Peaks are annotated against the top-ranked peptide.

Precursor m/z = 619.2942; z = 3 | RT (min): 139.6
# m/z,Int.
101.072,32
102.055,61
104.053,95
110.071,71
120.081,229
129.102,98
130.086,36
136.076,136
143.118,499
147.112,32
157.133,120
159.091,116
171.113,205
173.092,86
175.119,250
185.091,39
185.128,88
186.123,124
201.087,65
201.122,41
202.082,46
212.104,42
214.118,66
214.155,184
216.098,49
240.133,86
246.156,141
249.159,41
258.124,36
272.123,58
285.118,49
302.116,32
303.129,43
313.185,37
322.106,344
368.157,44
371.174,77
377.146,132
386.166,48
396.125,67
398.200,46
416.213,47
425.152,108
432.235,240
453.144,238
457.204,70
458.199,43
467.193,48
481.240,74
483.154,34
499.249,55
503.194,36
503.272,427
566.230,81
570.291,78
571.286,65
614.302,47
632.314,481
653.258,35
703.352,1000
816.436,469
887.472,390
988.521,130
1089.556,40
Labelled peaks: 175.119 y1 | 246.156 y2 | 432.235 y3 | 503.272 y4 | 632.314 y5 | 703.352 y6 | 816.436 y7 | 887.472 y8 | 988.521 y9 | 171.113 b2 | 322.106 b3 | 453.144 b4 | 566.230 b5 | 653.258 b6 | 614.302 y5-H2O | 143.118 a2 | 425.152 a4 | 157.133 int AI-CO | 173.092 int TA | 185.128 int AI | 201.087 int AE | 201.122 int LS | 202.082 int SN | 216.098 int NT | 258.124 int AW | 272.123 int AEA | 285.118 int SNT-H2O | 303.129 int SNT | 396.125 int C(+47.98)ML | 416.213 int LSNT | 483.154 int C(+47.98)MLS | 102.055 E immonium | 104.053 M immonium | 159.091 W immonium
Peptide call: AVC(+47.98)MLSNTTAIAEAWAR (confidence 90%)
Modifications: trioxidation on C3 | Calculated monoisotopic mass: 1854.8604 Da | Precursor error: +0.2 ppm | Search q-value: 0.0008

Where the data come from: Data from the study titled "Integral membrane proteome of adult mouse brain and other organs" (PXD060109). Source species: Mus musculus. The protease used was trypsin.